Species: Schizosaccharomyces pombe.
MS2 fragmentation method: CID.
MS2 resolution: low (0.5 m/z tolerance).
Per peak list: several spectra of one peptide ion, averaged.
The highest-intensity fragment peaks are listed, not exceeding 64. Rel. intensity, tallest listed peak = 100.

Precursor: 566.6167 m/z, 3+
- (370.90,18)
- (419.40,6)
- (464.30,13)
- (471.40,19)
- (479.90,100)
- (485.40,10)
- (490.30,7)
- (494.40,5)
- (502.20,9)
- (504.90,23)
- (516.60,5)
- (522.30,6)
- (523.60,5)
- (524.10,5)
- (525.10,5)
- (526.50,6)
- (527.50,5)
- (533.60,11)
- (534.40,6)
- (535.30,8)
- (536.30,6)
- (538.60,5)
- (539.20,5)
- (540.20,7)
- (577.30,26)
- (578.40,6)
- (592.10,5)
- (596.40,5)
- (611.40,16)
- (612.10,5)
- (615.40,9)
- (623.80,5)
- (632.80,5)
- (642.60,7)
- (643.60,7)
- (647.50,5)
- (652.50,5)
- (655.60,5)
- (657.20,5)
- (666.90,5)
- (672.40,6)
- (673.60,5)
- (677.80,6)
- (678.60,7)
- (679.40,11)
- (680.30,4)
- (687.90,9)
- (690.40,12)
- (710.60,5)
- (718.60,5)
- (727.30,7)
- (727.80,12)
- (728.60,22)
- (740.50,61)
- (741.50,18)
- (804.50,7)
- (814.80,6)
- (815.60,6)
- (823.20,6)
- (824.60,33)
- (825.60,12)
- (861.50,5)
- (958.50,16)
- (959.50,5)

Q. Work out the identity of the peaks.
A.
370.90,b6++
464.30,b4
479.90,y9++
490.30,y4
504.90,b9++
535.30,y10-H2O++
577.30,y5
578.40,y5 M+1
611.40,b5
672.40,y6-H2O
690.40,y6
740.50,b6
741.50,b6 M+1
804.50,y7
861.50,y8
958.50,y9
959.50,y9 M+1

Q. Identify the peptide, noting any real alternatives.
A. RHGLFEPGNLSNNDK [firm, 99%]

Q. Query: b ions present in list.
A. b4, b5, b6 and b9.

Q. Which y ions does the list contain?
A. y4, y5, y6, y7, y8 and y9.

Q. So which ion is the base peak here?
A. The peak at m/z 479.90 comes from y9++, that is, the last 9 residues (PGNLSNNDK), charge 2+.